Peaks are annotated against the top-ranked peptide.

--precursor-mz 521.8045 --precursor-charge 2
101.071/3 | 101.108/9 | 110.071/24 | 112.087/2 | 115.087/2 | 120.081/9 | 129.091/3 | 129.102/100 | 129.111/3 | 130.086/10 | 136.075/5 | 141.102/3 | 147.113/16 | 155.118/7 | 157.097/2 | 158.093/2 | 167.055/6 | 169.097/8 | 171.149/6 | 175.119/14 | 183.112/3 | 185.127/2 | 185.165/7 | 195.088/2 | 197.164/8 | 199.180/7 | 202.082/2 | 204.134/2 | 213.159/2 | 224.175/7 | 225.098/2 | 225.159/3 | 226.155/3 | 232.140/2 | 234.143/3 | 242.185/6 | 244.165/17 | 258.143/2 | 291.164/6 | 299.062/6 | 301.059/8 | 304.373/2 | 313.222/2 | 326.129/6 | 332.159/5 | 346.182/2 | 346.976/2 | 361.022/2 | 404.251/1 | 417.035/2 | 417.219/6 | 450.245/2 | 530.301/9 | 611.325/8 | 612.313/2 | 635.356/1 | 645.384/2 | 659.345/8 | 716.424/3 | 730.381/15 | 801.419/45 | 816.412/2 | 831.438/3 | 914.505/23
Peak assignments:
mz,ion
175.12,y1 +R
232.14,y2 +G
346.18,y3 +N
417.22,y4 +A
530.30,y5 +I
659.35,y6 +E
730.38,y7 +A
801.42,y8 +A
914.51,y9 +L
242.19,b2 +KL
313.22,b3 +A
158.09,y1-NH3
224.18,b2-H2O
225.16,b2-NH3
101.11,a1
112.09,imm. R-NH3
Interpretation: KLAAEIANGR [99%]
Mods: none
Molecular formula: C44H79N15O14
Calculated mass: 1041.5931 Da
Backbone bonds with an ion: 9 of 9
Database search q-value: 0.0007
Residues the ladder does not order: none

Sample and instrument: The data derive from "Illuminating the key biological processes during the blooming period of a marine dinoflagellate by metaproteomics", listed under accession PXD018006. The sample derives from Prorocentrum donghaiense. The sample: material: cells (field phytoplankton); setting: coastal sea, dinoflagellate bloom area; extract: tryptic peptides, high-pH reversed-phase fraction. Proteins were proteolysed with trypsin. Run on Q Exactive HF, fragmented with HCD.